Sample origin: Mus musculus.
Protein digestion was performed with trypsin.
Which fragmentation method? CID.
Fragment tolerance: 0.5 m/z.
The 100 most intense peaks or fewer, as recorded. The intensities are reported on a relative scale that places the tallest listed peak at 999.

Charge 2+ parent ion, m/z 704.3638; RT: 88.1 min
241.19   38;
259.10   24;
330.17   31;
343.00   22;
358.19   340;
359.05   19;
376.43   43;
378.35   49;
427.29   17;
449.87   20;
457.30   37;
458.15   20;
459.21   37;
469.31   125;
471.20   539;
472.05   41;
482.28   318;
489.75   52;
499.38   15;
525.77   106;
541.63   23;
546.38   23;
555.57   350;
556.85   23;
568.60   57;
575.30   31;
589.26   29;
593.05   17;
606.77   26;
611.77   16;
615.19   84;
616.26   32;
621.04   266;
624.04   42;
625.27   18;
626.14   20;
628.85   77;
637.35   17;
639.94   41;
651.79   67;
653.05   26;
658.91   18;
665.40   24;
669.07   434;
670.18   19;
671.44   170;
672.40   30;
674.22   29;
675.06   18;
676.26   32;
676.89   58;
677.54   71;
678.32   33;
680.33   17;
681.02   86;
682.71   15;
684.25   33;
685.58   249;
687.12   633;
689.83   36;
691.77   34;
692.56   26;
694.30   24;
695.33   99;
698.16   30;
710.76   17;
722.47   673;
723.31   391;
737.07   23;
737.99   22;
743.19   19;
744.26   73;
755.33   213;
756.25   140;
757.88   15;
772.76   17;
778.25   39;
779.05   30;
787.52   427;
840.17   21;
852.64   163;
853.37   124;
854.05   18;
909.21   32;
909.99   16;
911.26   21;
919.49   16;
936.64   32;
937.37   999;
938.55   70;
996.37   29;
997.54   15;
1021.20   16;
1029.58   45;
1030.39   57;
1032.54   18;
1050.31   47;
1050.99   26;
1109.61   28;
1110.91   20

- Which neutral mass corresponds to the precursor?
  The value is 1406.713 Da, the product of (m/z − 1.00728) and 2.

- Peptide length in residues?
  It contains 10 residues.

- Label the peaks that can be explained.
  y1 at 376.43, y4 at 677.54, y6 at 937.37, y6^2 at 469.31, y7^2 at 525.77, b2 at 259.10, b3 at 358.19, b4 at 471.20, b2-18 at 241.19, a3 at 330.17, prec-18^2 at 695.33, b3 13C at 359.05, b4 13C at 472.05, y6 13C at 938.55

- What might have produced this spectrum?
  (ac)-SEVLPYGDEK(tmt), probability 0.95

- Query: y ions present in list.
  y1, y4, y6 and y7.